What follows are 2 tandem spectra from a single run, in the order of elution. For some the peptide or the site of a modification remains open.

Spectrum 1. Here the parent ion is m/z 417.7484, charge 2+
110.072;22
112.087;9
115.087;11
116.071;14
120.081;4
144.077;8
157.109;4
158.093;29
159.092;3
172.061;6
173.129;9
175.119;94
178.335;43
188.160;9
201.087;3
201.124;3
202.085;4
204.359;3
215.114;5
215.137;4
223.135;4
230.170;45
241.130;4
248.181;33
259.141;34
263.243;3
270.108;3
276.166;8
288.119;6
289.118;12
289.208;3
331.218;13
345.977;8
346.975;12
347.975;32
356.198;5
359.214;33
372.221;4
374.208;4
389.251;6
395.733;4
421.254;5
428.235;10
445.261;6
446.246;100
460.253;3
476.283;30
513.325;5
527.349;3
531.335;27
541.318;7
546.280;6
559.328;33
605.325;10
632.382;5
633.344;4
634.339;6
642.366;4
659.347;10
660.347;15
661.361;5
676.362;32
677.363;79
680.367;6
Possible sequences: unknown
Observed mass: 833.482 Da

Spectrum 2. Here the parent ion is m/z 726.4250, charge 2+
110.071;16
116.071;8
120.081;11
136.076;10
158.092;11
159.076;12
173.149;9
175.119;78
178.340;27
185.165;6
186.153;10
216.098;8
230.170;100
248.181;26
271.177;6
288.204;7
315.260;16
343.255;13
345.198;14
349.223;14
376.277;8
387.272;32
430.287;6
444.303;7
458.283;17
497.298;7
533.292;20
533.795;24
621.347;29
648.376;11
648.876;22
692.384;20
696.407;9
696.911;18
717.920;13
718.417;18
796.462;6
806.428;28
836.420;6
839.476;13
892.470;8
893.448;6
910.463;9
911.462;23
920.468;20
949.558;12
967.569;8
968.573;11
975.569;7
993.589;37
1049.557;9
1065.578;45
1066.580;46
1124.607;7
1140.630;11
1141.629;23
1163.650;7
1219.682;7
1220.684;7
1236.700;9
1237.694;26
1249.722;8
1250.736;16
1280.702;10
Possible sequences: no peptide assigned
Observed mass: 1450.835 Da

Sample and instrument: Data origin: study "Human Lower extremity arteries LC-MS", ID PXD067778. The sample derives from Homo sapiens. The study screens proteins in lower extremity arteries from patients with type 2 diabetes and from non-diabetic controls to find therapeutic targets for diabetic vascular complications. Three diabetic and three control artery samples, obtained at amputation, were labelled with a 6-plex TMT and measured together in repeated injections. Recorded for this sample: material: lower extremity artery. Proteins were subjected to digestion with trypsin. MS2 spectra: HCD, acquired on TripleTOF 5600.